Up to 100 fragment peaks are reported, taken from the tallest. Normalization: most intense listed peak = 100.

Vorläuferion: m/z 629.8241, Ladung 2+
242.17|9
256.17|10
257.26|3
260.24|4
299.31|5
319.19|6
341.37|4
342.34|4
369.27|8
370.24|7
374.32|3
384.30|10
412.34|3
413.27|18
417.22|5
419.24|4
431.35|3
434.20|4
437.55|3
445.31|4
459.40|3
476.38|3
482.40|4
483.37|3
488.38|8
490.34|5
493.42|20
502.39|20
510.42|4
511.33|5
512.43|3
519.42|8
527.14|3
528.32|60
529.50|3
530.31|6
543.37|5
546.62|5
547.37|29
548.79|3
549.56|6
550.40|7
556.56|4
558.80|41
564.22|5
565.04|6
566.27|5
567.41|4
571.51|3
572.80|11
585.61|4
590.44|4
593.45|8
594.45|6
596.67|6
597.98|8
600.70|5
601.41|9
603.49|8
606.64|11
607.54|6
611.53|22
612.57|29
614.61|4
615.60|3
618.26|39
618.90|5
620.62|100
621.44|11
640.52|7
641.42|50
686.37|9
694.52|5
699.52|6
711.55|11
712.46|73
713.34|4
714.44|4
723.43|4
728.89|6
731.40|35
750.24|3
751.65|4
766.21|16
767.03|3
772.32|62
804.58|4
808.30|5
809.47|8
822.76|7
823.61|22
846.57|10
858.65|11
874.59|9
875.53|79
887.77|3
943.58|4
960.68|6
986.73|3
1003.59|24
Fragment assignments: 256.17: b3; 299.31: y2; 384.30: b4; 413.27: y3; 493.42: y8-H2O(2+); 502.39: y8(2+); 511.33: y4-NH3; 528.32: y4; 530.31: b5-NH3; 547.37: b5; 558.80: y9(2+); 601.41: b6-NH3; 618.26: b6; 620.62: parent-H2O(2+); 641.42: y5; 694.52: y6-H2O; 712.46: y6; 713.34: y6 isotope; 714.44: b7-NH3; 731.40: b7; 846.57: b8; 875.53: y7; 943.58: b9-NH3; 1003.59: y8
Peptide: AAIQYAIDNNR[+10.0083], probability 99%
Modified residues: a heavy SILAC label on R11 | Chemical formula: C47[13C]6H85N13[15N]4O18 | Theoretical neutral mass: 1257.6341 Da | Error: -0.4 ppm | Intensity explained: 55% | Backbone bonds with an ion: 8 of 10 | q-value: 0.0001 | From protein: Isocitrate dehydrogenase [NADP] (icd, P65099) | Neutral mass: 1257.634 Da | Order not shown by the fragments: N10-R11

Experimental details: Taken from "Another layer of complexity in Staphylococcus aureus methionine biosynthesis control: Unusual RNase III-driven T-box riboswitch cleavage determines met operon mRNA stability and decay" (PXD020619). Species: Staphylococcus aureus subsp. aureus str. Newman. Proteins were cut into peptides with trypsin. Spectra were acquired by CID fragmentation. Fragment m/z values are accurate only to about 0.5.